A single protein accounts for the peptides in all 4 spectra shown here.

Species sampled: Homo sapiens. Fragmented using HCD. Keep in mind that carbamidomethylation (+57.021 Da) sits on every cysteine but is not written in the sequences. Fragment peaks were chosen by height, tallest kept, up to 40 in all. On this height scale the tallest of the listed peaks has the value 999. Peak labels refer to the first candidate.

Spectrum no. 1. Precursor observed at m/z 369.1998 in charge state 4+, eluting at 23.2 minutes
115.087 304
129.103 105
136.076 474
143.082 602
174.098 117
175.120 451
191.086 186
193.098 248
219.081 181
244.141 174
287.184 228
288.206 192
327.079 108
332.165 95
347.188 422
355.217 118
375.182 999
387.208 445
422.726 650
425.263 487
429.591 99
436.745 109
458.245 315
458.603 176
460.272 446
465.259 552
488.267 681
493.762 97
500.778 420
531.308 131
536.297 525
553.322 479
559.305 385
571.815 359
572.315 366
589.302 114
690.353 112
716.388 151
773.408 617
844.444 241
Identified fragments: int AA-CO (115.087), imm Y (136.076), int AA (143.082), y1 (175.120), int SM-CO (191.086), int SM (219.081), b2 (244.141), y2 (288.206), int SMI (332.165), a3 (347.188), b3 (375.182), y6++ (387.208), y7++ (422.726), y3 (425.263), y8++ (458.245), a4 (460.272), b4 (488.267), y9++ (493.762), a5 (531.308), y4-NH3 (536.297), y4 (553.322), b5 (559.305), y5 (716.388), y6 (773.408), y7 (844.444)
Candidate: RSMIAAAGYQHIR (0.99)

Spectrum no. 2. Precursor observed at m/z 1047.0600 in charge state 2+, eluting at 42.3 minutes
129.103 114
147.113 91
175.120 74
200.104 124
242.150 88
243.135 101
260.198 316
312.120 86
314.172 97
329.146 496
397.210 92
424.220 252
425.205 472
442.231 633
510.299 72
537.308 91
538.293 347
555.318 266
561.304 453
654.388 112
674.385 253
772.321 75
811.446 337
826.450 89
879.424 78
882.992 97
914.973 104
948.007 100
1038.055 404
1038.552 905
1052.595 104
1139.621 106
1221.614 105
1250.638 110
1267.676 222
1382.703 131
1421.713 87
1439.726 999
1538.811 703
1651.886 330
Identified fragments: y1-H2O (129.103), y1 (147.113), b2 (200.104), int GAI (242.150), int EL (243.135), y2 (260.198), b3-NH3 (312.120), int AEL (314.172), b3 (329.146), b4-H2O (424.220), b4-NH3 (425.205), b4 (442.231), b5-H2O (537.308), b5-NH3 (538.293), b5 (555.318), y4 (561.304), b6 (654.388), y5 (674.385), y6 (811.446), y15++ (826.450), y16++ (882.992), parent-H2O++ (1038.055), parent-NH3++ (1038.552), y9 (1052.595), y10 (1139.621), y11-NH3 (1250.638), y11 (1267.676), y12 (1382.703), y13-H2O (1421.713), y13 (1439.726), y14 (1538.811), y15 (1651.886)
Candidate: QAELIVGDQSGAIHIWDLK (0.99)

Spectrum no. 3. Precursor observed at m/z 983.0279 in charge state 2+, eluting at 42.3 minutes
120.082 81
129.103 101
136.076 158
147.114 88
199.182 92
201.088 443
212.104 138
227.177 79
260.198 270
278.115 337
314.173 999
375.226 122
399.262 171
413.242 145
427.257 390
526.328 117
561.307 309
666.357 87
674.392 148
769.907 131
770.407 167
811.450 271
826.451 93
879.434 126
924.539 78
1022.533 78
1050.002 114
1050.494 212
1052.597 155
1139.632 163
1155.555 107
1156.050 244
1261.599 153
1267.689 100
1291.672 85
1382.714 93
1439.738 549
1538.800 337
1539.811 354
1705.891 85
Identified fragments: y1-H2O (129.103), y1 (147.114), int LI-CO (199.182), b2 (201.088), int LI (227.177), y2 (260.198), b3 (314.173), y3 (375.226), a4 (399.262), b4 (427.257), b5 (526.328), y4 (561.307), y5 (674.392), y14++ (769.907), y14++ M+1 (770.407), y6 (811.450), y15++ (826.451), y7 (924.539), y9 (1052.597), y10 (1139.632), y11 (1267.689), b13 (1291.672), y12 (1382.714), y13 (1439.738), y14 (1538.800), y14 M+1 (1539.811)
Candidate: AELIVGDQSGAIHIWDLK (0.99)

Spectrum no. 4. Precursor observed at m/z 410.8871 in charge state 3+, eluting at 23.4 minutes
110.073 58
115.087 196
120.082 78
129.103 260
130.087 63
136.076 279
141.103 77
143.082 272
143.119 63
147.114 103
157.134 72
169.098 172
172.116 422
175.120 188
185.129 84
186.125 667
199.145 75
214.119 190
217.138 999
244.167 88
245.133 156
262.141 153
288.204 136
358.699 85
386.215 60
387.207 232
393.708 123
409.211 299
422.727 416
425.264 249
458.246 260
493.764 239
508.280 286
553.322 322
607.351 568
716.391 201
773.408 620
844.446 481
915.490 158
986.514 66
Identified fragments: imm H (110.073), int AA-CO (115.087), imm Y (136.076), int AA (143.082), int IA-CO (157.134), y1 (175.120), int IA (185.129), int AAA (214.119), a2 (217.138), b2 (245.133), y2 (288.204), y5++ (358.699), b4 (387.207), y7++ (422.727), y3 (425.264), b5 (458.246), y9++ (493.764), y4 (553.322), y5 (716.391), y6 (773.408), y7 (844.446), y8 (915.490), y9 (986.514)
Candidate: MIAAAGYQHIR (0.99)

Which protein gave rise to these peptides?
Target of rapamycin complex subunit LST8 (MLST8, Q9BVC4).

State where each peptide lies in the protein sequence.
RSMIAAAGYQHIR (54-66), MIAAAGYQHIR (56-66), QAELIVGDQSGAIHIWDLK (140-158), AELIVGDQSGAIHIWDLK (141-158).

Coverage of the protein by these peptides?
Coverage: 32 of 326 residues, 10%.